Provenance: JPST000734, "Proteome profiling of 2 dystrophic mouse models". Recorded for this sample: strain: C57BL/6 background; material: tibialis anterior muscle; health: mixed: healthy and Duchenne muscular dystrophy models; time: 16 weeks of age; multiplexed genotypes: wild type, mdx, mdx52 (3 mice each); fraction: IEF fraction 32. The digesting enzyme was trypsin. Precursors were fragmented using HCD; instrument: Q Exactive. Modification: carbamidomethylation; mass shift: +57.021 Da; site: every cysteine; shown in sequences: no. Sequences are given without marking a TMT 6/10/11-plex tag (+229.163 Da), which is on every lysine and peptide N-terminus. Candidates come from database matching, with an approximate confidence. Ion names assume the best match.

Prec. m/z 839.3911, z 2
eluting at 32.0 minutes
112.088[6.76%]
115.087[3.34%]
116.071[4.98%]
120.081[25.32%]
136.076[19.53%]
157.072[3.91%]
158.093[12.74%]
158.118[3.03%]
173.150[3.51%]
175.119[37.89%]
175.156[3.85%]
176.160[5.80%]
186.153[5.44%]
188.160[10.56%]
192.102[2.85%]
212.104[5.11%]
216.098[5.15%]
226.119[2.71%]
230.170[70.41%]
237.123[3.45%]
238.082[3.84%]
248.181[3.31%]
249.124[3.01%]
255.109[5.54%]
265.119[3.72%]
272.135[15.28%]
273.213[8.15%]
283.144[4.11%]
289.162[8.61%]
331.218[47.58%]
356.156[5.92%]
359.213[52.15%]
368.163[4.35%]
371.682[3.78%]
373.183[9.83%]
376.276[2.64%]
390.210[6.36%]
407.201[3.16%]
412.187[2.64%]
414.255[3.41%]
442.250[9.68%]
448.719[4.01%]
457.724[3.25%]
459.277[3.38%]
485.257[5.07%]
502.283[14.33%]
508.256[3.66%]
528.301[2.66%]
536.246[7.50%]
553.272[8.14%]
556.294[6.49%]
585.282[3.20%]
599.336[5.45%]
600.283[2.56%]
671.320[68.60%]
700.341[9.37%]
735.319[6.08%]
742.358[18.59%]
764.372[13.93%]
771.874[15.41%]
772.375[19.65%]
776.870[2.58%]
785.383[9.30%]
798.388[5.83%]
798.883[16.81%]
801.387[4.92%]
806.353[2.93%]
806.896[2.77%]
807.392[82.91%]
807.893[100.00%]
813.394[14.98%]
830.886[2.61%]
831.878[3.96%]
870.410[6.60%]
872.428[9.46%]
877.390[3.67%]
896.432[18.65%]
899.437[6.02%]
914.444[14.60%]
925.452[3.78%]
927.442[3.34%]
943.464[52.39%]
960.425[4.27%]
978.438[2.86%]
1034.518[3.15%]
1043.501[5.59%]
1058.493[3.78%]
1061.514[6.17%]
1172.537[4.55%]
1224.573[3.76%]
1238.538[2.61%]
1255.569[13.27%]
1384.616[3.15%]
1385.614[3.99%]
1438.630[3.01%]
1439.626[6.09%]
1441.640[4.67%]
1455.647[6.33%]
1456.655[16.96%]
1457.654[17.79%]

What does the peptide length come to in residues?
Peptide length = 12 residues.

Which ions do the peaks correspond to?
112.088 (imm. R-NH3); 120.081 (imm. F); 136.076 (imm. Y); 158.093 (y1-NH3+); 175.119 (y1+); 230.170 (whole tag); 272.135 (y2-NH3+); 289.162 (y2+); 331.218 (a1+); 359.213 (b1+); 373.183 (y3-NH3+); 390.210 (y3+); 412.187 (internal-TFY); 442.250 (b2-CH4SO+); 536.246 (y4-NH3+); 553.272 (y4+); 556.294 (b3-CH4SO+); 671.320 (b4-CH4SO+); 700.341 (y5+); 735.319 (b4+); 742.358 (b5-CH4SO+); 801.387 (y6+); 806.353 (b5+); 807.392 (precursor-CH4SO++); 807.893 (precursor-CH4SO++ M+1); 813.394 (b6-CH4SO+); 830.886 (precursor-NH3++); 872.428 (y7+); 877.390 (b6+); 914.444 (b7-CH4SO+); 925.452 (y8-H2O+); 943.464 (y8+); 960.425 (b7-H2O+); 978.438 (b7+); 1058.493 (y9+); 1061.514 (b8-CH4SO+); 1172.537 (y10+); 1224.573 (b9-CH4SO+); 1255.569 (y11-CH4SO+)

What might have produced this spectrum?
EM[Oxidation]NDAATFYTNR
Estimated confidence: 99%

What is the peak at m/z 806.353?
Peak at m/z 806.353, assigned b5+: the first 5 residues (EMNDA), charge 1+.

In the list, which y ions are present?
y1, y2, y3, y4, y5, y6, y7, y8, y9 and y10.

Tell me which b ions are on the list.
b1, b4, b5, b6 and b7.